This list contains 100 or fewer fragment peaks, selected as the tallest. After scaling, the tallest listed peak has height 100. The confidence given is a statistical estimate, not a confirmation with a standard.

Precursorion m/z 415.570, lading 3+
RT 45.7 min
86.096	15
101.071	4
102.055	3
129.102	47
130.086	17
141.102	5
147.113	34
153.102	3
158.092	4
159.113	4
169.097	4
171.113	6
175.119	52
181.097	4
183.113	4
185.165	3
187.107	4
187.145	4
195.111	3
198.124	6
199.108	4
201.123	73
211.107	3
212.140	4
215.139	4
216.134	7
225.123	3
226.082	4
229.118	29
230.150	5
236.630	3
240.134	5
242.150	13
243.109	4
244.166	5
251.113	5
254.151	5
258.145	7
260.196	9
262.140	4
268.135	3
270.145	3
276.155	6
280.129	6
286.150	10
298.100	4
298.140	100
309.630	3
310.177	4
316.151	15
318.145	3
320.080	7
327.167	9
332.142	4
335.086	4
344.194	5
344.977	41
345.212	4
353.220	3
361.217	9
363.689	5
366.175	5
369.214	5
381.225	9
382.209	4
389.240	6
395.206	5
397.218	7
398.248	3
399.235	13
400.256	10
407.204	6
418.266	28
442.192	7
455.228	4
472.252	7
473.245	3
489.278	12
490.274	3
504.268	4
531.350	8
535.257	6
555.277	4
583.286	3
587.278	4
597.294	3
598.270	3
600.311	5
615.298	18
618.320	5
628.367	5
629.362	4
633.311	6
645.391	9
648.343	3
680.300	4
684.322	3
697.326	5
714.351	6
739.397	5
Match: KTNQQNLGTIK [0.99]
PTMs: none | Molecular formula: C52H93N17O18 | Calculated mass: 1243.6884 Da | Share of listed intensity explained: 34% | Bond coverage: 8 of 10 | Precursor neutral mass: 1243.688 Da | Order not fixed by the main ion series: K1-T2, G8-T9
Peak annotations:
147.113,y1
260.196,y2
418.266,y4
531.350,y5
645.391,y6
230.150,b2
344.194,b3
472.252,b4
236.630,b4++
600.311,b5
714.351,b6
129.102,y1-H2O
130.086,y1-NH3
400.256,y4-H2O
201.123,y4-NH3++
628.367,y6-NH3
212.140,b2-H2O
327.167,b3-NH3
455.228,b4-NH3
583.286,b5-NH3
697.326,b6-NH3
86.096,imm L/I
101.071,imm Q

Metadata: Sample details: organism: Saccharomyces cerevisiae. Protease used: trypsin. The technique used to fragment the peptides was HCD.